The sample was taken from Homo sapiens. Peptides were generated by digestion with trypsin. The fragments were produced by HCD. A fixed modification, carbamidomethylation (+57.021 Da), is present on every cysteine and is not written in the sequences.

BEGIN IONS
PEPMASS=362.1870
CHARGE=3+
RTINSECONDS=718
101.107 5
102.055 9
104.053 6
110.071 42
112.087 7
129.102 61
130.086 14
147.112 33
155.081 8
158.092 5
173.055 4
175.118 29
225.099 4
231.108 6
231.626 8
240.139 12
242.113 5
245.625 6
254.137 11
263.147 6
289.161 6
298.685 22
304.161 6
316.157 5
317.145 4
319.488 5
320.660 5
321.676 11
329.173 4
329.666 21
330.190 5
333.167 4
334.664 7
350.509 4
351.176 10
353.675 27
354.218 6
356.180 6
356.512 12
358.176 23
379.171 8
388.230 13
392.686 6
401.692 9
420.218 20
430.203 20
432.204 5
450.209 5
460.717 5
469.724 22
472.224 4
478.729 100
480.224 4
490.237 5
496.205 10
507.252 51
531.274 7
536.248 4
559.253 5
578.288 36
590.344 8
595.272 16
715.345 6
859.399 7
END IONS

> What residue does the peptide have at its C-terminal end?
Arginine, symbol R.

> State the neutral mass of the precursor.
Taking the proton mass 1.00728 off the m/z and then multiplying by 3 gives 1083.539 Da.

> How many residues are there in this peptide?
Number of residues: 11.

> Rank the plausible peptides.
KPGSHASSSAR
Posterior probability: 99%

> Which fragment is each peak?
478.729	y10++
507.252	y5
110.071	imm(H)
578.288	y6
175.118	y1
358.176	y7++
469.724	y10-H2O++
420.218	y4
430.203	y9++
356.512	p-NH3+++
254.137	b5++
401.692	y8++
379.171	int PGSH
155.081	int PG
112.087	imm(R-NH3)
859.399	y9
356.180	p-H2O+++
392.686	y8-H2O++
715.345	y7
245.625	b5-NH3++
490.237	b5-NH3
319.488	y10+++
450.209	int PGSHA
101.107	a1
242.113	int PGS
158.092	y1-NH3
316.157	y3-NH3
333.167	b7++
225.099	int SH